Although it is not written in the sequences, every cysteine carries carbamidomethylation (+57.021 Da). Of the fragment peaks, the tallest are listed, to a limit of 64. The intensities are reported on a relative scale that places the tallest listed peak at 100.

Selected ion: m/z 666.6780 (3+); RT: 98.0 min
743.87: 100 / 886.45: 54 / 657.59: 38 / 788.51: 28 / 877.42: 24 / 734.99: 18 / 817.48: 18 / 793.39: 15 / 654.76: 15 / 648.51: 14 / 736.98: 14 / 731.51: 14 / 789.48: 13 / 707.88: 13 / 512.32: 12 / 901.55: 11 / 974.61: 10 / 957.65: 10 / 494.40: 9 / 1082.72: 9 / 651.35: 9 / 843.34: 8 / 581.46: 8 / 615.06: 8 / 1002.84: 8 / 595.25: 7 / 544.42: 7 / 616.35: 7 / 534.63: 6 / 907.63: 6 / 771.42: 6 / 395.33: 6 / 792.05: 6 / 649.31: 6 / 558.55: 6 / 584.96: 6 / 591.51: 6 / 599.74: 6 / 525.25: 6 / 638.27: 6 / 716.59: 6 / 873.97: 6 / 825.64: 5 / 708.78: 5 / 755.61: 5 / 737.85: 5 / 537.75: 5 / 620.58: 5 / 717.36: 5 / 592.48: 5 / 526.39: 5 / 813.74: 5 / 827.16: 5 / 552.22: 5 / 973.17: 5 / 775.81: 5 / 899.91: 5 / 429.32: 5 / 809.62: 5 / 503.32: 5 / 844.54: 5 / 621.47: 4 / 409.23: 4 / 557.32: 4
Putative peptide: LISVVPSIDTGVCDQQTR(+10) [confident]
Chemical formula: C77[13C]6H142N20[15N]4O30S
Monoisotopic mass: 1997.0127 Da
Matched intensity: 44%
Organism: Staphylococcus aureus
Residues whose order the peaks leave open: P6-I8, D9-G11, D14-R18
Assigned peaks: {"b4-H2O": 395.33, "b5-H2O": 494.40, "b5": 512.32, "a6": 581.46, "y5": 657.59, "y13-H2O^2+": 734.99, "y13^2+": 743.87, "y14^2+ or b15^2+": 793.39, "b8": 809.62, "y6": 817.48, "y15^2+": 843.34, "y16^2+": 886.45, "b11": 1082.72}

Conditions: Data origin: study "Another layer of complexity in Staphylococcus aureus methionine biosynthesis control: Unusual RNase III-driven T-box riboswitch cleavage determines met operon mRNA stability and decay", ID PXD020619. Taxonomy: Staphylococcus aureus subsp. aureus str. Newman. Digestion: trypsin. The technique used to fragment the peptides was CID. Low-resolution MS/MS; allow 0.5 m/z on fragment masses.